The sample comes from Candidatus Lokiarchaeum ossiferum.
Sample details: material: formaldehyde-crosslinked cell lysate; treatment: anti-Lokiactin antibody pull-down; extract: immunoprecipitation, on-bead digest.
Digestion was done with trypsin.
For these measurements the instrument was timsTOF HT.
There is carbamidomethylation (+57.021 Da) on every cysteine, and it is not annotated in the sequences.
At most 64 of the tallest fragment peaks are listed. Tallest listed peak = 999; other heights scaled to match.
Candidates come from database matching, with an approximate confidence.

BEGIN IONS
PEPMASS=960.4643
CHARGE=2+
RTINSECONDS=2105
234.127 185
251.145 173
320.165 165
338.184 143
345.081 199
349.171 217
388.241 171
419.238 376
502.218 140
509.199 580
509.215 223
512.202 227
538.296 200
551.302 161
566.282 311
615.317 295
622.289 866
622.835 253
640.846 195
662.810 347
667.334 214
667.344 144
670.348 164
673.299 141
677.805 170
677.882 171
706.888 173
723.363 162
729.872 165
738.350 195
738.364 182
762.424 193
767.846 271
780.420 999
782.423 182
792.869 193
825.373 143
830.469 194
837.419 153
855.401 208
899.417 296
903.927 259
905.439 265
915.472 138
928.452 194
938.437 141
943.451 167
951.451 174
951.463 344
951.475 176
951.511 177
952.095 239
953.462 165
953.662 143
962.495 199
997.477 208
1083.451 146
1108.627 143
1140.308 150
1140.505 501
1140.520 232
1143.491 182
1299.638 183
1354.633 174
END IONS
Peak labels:
  338.18 b(3)
  349.17 y(3)
  419.24 b(4)-H2O
  509.20 y(4)
  538.30 a(5)
  566.28 b(5)
  622.29 y(5)
  667.34 b(6)
  762.42 b(7)-H2O
  780.42 b(7)
  903.93 y(16)++
  905.44 y(8)-H2O
  951.46 prec-H2O++
  997.48 b(9)
  1140.51 y(10)
  1354.63 y(12)
Peptide call: LHSVETLGCTTVICSDK
How sure: 99%
Precursor error: +0.6 ppm
Explained intensity: 39%
Bond coverage: 9 of 16
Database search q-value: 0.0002
From protein: Potassium-transporting ATPase ATP-binding subunit (NEF87_001576, A0ABY6HPD0)
Location: 345-361
Measured neutral mass: 1918.914 Da
Order not fixed by the main ion series: H2-S3, V4-E5, G8-C9, T10-V12, S15-K17